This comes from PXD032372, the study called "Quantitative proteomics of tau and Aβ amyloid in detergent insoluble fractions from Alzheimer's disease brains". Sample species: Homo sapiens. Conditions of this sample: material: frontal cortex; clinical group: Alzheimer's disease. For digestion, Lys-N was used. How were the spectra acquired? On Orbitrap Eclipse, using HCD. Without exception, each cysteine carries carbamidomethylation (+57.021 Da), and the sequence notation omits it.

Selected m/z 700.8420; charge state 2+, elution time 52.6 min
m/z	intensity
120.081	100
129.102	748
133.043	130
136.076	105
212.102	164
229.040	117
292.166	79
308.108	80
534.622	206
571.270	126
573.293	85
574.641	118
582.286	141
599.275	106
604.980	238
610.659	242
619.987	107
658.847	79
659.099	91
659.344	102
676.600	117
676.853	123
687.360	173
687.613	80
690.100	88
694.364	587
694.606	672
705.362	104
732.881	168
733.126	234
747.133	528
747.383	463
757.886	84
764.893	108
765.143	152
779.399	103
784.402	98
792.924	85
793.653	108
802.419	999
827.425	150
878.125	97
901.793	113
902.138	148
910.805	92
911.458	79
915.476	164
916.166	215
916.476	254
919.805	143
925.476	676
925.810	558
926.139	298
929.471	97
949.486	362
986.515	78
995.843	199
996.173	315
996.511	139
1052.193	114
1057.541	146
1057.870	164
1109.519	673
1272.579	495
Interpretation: KYCFPNYVGRP, 99%
Intensity explained: 23%
Precursor neutral mass: 1399.669 Da
Fragment matches:
705.362 → y6
802.419 → y7
949.486 → y8
1109.519 → y9
1272.579 → y10
292.166 → b2
687.360 → int PNYVGR
120.081 → imm. F
133.043 → imm. C(cam)
136.076 → imm. Y